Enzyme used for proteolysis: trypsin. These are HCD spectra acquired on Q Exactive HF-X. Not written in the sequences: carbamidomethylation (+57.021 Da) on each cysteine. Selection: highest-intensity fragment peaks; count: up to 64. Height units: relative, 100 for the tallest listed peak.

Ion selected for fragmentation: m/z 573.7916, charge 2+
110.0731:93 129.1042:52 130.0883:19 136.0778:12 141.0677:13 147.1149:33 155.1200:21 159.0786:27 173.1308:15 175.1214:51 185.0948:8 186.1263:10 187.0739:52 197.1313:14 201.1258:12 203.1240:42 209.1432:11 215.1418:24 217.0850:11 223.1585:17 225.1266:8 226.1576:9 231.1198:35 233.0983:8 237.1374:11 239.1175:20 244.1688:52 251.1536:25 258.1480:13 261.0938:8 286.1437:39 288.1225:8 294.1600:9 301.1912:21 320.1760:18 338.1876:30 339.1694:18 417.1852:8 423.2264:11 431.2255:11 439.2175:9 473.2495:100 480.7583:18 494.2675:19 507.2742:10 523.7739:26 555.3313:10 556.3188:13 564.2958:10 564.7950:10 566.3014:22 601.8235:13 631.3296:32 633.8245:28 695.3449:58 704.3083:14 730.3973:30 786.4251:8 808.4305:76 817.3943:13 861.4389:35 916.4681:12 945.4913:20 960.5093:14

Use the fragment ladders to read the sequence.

Since the precursor at m/z 573.7916 has charge 2+, its neutral mass is 1145.569 Da.

With water plus a proton (19.018) as the starting point, the y ladder from the C-terminus reads:
y1 147.1149: +128.0971 = K
y3 423.2264: +276.1115 = a mass that would fit E + F
y4 494.2675: +71.0411 = A
y5 631.3296: +137.0621 = H
y6 730.3973: +99.0677 = V
y7 861.4389: +131.0416 = M
y8 960.5093: +99.0704 = V
Step from the last y ion to MH+: 186.07 = a mass that would fit W, or A + D, or E + G

b series from the N-terminal end, starting value H+ (1.007):
b? 187.0739: +186.0666 = a mass that would fit W, or A + D, or E + G
b? 286.1437: +99.0698 = V
b? 417.1852: +131.0415 = M

Combined: [gap 186.0666]VMVHA[gap 276.1115]K. These steps give only the mass of each gap.

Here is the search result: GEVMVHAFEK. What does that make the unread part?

- GE: calculated 186.064, observed 186.0666
- FE: calculated 276.111, observed 276.1115
Whole peptide: calculated 1145.554 Da, measured 1145.569.

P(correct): 99%
Matched peaks: 110.0731 = imm(H), 129.1042 = y_1-H2O, 130.0883 = y_1-NH3, 147.1149 = y_1, 159.0786 = a_2, 187.0739 = b_2, 258.1480 = a_3, 286.1437 = b_3, 417.1852 = b_4, 423.2264 = y_3, 431.2255 = y_7++, 439.2175 = internal-MVHA, 480.7583 = y_8++, 494.2675 = y_4, 631.3296 = y_5, 730.3973 = y_6, 861.4389 = y_7, 960.5093 = y_8